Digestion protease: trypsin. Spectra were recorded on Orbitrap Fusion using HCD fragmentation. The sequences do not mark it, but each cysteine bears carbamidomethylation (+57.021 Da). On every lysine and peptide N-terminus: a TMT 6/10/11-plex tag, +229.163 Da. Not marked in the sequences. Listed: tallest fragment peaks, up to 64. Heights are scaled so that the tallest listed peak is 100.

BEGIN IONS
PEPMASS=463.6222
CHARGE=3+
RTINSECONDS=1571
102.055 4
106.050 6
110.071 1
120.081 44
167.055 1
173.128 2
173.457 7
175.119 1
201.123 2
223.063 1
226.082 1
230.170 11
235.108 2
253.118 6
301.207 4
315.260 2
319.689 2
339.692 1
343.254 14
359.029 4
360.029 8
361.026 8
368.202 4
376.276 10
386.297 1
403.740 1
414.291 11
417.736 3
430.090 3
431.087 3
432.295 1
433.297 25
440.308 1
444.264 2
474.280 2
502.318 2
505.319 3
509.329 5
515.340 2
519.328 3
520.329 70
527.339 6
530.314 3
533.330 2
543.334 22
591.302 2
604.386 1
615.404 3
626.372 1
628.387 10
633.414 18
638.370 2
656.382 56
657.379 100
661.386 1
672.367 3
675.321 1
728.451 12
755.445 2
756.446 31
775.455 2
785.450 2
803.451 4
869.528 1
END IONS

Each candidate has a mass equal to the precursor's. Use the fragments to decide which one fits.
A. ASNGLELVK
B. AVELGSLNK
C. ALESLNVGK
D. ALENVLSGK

Result: D, ALENVLSGK.

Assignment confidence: 0.99
Peak annotations:
102.055 → imm. E
173.128 → int LS-CO
201.123 → int LS
230.170 → whole tag
301.207 → b_1
376.276 → y_1
386.297 → a_2
414.291 → b_2
433.297 → y_2
502.318 → y_3-H2O
515.340 → a_3
520.329 → y_3
543.334 → b_3
615.404 → y_4-H2O
633.414 → y_4
657.379 → b_4
728.451 → a_5
756.446 → b_5
869.528 → b_6